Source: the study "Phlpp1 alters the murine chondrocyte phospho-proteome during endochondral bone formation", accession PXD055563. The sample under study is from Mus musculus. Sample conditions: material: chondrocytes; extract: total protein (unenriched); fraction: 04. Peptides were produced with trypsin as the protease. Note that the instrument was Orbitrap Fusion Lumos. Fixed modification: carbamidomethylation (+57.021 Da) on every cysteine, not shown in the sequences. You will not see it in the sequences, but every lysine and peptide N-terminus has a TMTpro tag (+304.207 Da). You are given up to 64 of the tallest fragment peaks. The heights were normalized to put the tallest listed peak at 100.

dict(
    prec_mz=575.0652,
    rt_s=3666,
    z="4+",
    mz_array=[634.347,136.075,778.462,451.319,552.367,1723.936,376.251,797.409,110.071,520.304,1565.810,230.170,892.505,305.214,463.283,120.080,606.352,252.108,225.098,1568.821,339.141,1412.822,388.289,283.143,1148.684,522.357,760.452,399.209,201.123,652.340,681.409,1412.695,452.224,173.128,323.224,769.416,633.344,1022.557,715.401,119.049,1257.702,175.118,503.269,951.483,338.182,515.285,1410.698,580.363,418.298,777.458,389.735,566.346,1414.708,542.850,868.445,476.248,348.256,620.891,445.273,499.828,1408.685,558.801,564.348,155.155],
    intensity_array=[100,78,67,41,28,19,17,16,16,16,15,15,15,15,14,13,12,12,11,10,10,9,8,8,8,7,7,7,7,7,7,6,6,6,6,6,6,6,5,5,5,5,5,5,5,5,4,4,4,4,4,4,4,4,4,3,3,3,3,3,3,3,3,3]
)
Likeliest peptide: ASGNYATVISHNPETK 0.99
Mods: only the fixed ones
Monoisotopic mass: 2296.2309 Da
Precursor error: +0.4 ppm
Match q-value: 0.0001
Residues whose order the peaks leave open: T7-I9
Peak annotations: 451.319 is y1, 552.367 is y2, 681.409 is y3, 778.462 is y4, 389.735 is y4^2, 892.505 is y5, 515.285 is y6^2, 558.801 is y7^2, 715.401 is y10^2, 376.251 is b1, 463.283 is b2, 520.304 is b3, 634.347 is b4, 797.409 is b5, 868.445 is b6, 760.452 is y4-H2O, 445.273 is b2-H2O, 951.483 is b7-H2O, 348.256 is a1, 606.352 is a4, 769.416 is a5, 173.128 is internal TV-CO, 201.123 is internal TV, 225.098 is internal SH, 252.108 is internal HN, 338.182 is internal ISH, 339.141 is internal SHN, 452.224 is internal ISHN, 110.071 is immonium H, 136.075 is immonium Y, 305.214 is whole tag